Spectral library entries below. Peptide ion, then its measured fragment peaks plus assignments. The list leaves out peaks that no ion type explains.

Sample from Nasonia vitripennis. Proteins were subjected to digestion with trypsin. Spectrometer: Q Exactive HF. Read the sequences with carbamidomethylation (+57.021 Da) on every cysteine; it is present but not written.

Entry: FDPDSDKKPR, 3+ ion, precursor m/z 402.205
84.081;34 = imm. K-NH3,
120.081;87 = imm. F,
175.119;27 = y1,
235.107;32 = a2,
263.101;18 = b2,
264.684;12 = y4^2,
272.171;14 = y2,
365.714;19 = y6^2,
471.752;100 = y8^2,
730.419;12 = y6,
845.439;14 = y7
Assignment confidence: 0.99

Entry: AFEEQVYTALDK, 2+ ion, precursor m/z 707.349
102.055;4 = imm. E,
120.081;70 = imm. F,
129.102;10 = y1-H2O,
130.086;6 = y1-NH3,
136.075;10 = imm. Y,
147.113;11 = y1,
191.117;100 = a2,
219.112;59 = b2,
231.097;6 = internal-EE-CO,
241.081;10 = internal-EE-H2O,
249.123;6 = internal-FE-CO,
258.107;5 = internal-EQ,
259.090;9 = internal-EE,
262.139;18 = y2,
277.118;13 = internal-FE,
348.154;13 = b3,
369.139;16 = internal-EEQ-H2O,
375.223;12 = y3,
387.150;8 = internal-EEQ,
406.160;5 = internal-FEE,
446.260;21 = y4,
477.194;6 = b4,
547.308;29 = y5,
605.256;6 = b5,
704.321;4 = b6,
710.370;58 = y6,
809.439;35 = y7,
920.471;15 = y8-NH3,
937.499;23 = y8,
1048.528;7 = y9-H2O,
1066.536;31 = y9,
1177.579;7 = y10-H2O,
1178.558;6 = y10-NH3,
1195.581;28 = y10
Assignment confidence: 0.99